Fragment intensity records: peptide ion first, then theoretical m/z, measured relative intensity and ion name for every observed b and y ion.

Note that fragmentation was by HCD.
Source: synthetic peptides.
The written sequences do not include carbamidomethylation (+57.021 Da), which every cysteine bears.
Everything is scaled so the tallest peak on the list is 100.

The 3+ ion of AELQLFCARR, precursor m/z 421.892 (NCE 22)
175.119 1 y1
201.087 20 b2
281.648 1 y4(2+)
314.171 2 b3
402.257 1 y3
411.724 16 y6(2+)
442.230 1 b4
475.753 32 y7(2+)
532.295 100 y8(2+)
555.314 1 b5
562.288 1 y4
596.816 14 y9(2+)
709.356 1 y5
822.440 1 y6

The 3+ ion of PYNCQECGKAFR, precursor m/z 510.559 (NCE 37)
175.119 48 y1
261.123 27 b2
261.163 2 y4(2+)
289.674 3 y5(2+)
322.187 36 y2
369.689 18 y6(2+)
375.166 21 b3
393.224 100 y3
434.211 4 y7(2+)
498.240 5 y8(2+)
521.319 20 y4
535.197 12 b4
578.255 28 y9(2+)
578.341 78 y5
635.277 26 y10(2+)
663.255 5 b5
716.808 9 y11(2+)
738.372 85 y6
792.298 2 b6
867.414 70 y7
995.473 40 y8
1155.503 23 y9
1269.546 4 y10

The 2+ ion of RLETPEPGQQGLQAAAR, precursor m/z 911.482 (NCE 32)
175.119 44 y1
246.156 4 y2
270.192 8 b2
317.193 5 y3
388.230 6 y4
399.235 41 b3
500.283 25 b4
516.289 4 y5
548.797 8 y11(2+)
568.788 3 b10(2+)
597.299 10 b11(2+)
629.373 3 y6
653.841 4 b12(2+)
661.844 5 y13(2+)
686.394 8 y7
712.368 4 y14(2+)
717.870 6 b13(2+)
726.378 100 b6
753.389 14 b14(2+)
788.908 3 b15(2+)
814.453 6 y8
824.426 4 b16(2+)
880.452 9 b8
942.512 3 y9
1008.511 11 b9
1096.586 95 y11
1136.569 9 b10
1193.591 8 b11
1306.675 11 b12
1322.681 33 y13
1423.729 24 y14
1434.734 5 b13
1505.771 6 b14
1552.771 6 y15
1576.808 4 b15
1647.845 15 b16
1665.855 14 y16

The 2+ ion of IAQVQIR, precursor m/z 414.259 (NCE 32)
175.119 26 y1
185.128 20 b2
288.203 10 y2
313.187 30 b3
322.198 1 y5(2+)
416.262 23 y3
515.330 50 y4
643.389 87 y5
714.426 100 y6

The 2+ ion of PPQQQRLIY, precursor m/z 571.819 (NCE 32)
182.081 34 y1
195.113 5 b2
295.165 11 y2
323.171 4 b3
368.198 21 b6(2+)
410.737 10 y6(2+)
424.741 22 b7(2+)
451.230 7 b4
474.767 4 y7(2+)
481.283 26 b8(2+)
523.293 100 y8(2+)
564.350 7 y4
692.409 15 y5
735.390 2 b6
820.468 42 y6
948.526 39 y7
1045.579 86 y8

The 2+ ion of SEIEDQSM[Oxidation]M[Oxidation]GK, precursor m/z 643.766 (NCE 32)
147.113 6 y1
204.134 12 y2
217.082 100 b2
330.166 25 b3
351.170 10 y3
459.209 6 b4
479.186 5 y8(2+)
498.205 6 y4
535.728 24 y9(2+)
585.237 23 y5
713.296 16 y6
828.323 60 y7
957.365 61 y8
1070.449 22 y9

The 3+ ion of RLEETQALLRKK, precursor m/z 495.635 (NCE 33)
147.113 11 y1
264.642 2 b4(2+)
270.192 15 b2
272.700 4 y4(2+)
275.208 5 y2
315.166 10 b5(2+)
329.242 10 y5(2+)
364.761 10 y6(2+)
379.196 4 b6(2+)
399.235 39 b3
414.714 4 b7(2+)
428.790 2 y7(2+)
431.309 16 y3
479.314 5 y8(2+)
528.278 87 b4
544.393 77 y4
605.849 8 b10(2+)
608.356 1 y10(2+)
629.325 60 b5
657.477 80 y5
664.898 1 y11(2+)
669.896 35 b11(2+)
728.514 100 y6
757.384 45 b6
828.421 32 b7
856.573 15 y7
941.505 5 b8
957.620 2 y8
1054.589 1 b9

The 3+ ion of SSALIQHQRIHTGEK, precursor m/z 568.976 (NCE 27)
147.113 29 y1
175.071 25 b2
246.108 21 b3
359.193 22 b4
511.281 30 b9(2+)
553.297 24 y9(2+)
617.326 38 y10(2+)
673.868 82 y11(2+)
730.410 73 y12(2+)
765.929 100 y13(2+)

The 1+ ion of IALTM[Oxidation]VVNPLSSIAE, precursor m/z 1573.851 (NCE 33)
185.128 10 b2
219.098 5 y2
298.213 8 b3
399.260 17 b4
506.246 4 y5
546.296 60 b5
645.364 100 b6
716.383 50 y7
744.432 48 b7
858.475 58 b8
955.528 14 b9
1068.612 8 b10
1155.644 3 b11

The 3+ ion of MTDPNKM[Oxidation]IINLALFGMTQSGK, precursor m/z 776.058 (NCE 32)
147.113 8 y1
204.134 8 y2
233.095 12 b2
291.166 26 y3
348.122 13 b3
417.678 11 b7(2+)
419.225 13 y4
474.220 12 b8(2+)
520.266 30 y10(2+)
520.273 30 y5
530.762 9 b9(2+)
587.783 38 b10(2+)
644.325 50 b11(2+)
651.313 22 y6
679.844 18 b12(2+)
687.313 13 b6
708.334 88 y7
834.348 19 b7
855.403 100 y8
947.432 30 b8
968.487 60 y9
1039.524 38 y10
1060.517 9 b9
1152.608 6 y11
1174.559 17 b10
1266.651 11 y12
1358.681 5 b12